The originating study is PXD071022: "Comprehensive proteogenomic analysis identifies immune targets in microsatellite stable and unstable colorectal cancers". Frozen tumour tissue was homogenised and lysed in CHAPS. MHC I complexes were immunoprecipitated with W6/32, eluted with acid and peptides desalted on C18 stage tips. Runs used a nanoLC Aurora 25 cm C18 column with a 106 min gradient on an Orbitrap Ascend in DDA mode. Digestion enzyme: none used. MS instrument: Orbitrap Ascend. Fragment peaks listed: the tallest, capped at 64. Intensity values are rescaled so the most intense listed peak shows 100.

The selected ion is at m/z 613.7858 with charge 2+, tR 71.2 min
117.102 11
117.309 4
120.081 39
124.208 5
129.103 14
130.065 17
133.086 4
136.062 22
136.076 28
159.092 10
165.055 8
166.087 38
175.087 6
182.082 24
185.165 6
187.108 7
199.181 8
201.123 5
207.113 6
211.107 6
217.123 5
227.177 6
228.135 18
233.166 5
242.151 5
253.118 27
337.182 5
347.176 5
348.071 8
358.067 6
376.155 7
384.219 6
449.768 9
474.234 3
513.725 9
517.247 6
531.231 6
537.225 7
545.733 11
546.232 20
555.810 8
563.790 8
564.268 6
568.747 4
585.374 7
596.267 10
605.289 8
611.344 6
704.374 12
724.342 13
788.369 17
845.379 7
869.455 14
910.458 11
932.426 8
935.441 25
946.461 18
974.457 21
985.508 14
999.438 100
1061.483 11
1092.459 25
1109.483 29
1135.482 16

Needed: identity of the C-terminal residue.
Phenylalanine, i.e. F.

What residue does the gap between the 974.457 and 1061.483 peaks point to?
The two peaks differ by 87.026; this matches serine (S), residue mass 87.032.

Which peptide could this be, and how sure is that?
VQM(ox)QREWSF
Estimated confidence: 99%

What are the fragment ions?
999.438 = y7; 120.081 = immonium F; 166.087 = y1; 1109.483 = y8-18; 253.118 = y2; 935.441 = y7-64; 974.457 = b7; 228.135 = b2; 946.461 = a7; 788.369 = b6; 724.342 = y5; 910.458 = b7-64; 1061.483 = b8; 159.092 = immonium W; 211.107 = b2-17; 347.176 = a3

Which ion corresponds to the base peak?
m/z 999.438, ion y7, the last 7 residues (MQREWSF), charge 1+.

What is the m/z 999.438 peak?
m/z 999.438 is y7: the last 7 residues (MQREWSF), charge 1+.

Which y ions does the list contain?
y1, y2, y5 and y7.

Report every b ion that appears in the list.
b2, b6, b7 and b8.